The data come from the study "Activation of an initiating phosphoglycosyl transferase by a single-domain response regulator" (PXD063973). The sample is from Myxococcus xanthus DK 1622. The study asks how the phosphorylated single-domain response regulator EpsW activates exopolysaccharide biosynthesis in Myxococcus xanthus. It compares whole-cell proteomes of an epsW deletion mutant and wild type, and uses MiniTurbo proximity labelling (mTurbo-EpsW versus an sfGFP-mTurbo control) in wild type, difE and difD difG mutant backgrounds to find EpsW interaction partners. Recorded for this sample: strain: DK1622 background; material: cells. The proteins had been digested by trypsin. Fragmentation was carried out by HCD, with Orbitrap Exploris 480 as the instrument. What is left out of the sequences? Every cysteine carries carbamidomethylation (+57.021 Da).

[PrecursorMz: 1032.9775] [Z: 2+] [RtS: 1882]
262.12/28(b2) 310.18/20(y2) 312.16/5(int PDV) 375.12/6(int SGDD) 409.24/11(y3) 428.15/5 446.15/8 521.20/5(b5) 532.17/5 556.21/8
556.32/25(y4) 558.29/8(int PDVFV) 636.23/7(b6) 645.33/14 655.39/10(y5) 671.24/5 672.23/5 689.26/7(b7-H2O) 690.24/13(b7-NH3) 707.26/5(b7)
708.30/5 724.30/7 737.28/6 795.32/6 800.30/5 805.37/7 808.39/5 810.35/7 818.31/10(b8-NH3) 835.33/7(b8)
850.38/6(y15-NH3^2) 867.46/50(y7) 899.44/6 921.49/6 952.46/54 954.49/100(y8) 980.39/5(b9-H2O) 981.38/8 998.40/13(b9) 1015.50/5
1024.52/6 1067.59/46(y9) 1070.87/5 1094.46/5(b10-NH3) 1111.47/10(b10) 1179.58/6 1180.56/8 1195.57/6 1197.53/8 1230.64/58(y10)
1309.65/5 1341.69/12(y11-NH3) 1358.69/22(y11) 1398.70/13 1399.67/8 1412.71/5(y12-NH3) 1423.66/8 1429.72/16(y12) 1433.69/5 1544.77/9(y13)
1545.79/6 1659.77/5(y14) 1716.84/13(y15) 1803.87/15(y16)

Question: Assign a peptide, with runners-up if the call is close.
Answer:
1. NFSGDDAQYISPDVFVYK | 99%